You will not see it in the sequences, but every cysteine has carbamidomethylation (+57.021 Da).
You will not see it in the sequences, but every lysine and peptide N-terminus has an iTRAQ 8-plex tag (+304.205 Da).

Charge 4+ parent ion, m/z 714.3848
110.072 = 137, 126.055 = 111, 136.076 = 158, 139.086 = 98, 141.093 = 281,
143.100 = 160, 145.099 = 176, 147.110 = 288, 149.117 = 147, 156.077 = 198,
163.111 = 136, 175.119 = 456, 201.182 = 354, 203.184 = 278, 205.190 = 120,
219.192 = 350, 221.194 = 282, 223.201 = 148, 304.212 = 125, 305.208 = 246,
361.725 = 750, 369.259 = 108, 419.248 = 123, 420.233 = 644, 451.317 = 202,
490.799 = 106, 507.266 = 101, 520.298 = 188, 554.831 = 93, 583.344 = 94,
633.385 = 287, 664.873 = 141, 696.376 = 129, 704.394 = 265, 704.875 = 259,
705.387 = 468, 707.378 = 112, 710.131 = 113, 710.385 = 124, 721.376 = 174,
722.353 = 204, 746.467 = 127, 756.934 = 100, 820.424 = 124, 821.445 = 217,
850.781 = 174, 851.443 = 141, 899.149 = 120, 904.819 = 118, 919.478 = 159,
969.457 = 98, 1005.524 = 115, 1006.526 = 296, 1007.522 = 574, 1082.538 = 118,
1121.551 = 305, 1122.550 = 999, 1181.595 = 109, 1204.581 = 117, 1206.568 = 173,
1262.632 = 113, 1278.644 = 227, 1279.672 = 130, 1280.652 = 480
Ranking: {"KNEQGYLAEFATGN(deam)DRK": 0.95}
Modifications: deamidation on N14; Theoretical neutral mass: 2853.5389 Da; Precursor error: -10.1 ppm; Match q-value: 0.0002; Protein: 14-3-3 epsilon-like transcript variant 2 (H8YRY7); Taxon: Penaeus vannamei
Explained peaks: [(136.076, "Y immonium"), (304.212, "y2++"), (361.725, "y3++"), (369.259, "b1++"), (451.317, "y1"), (490.799, "b3++"), (554.831, "b4++"), (583.344, "b5++"), (664.873, "b6++"), (710.131, "prec-NH3++++"), (710.385, "prec-NH3++++ iso1"), (756.934, "b8++"), (821.445, "b9++")]

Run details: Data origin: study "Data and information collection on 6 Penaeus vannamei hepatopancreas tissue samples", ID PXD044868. The sample analysed here came from Penaeus vannamei. Cleavage enzyme: trypsin. These spectra were measured on Q Exactive HF.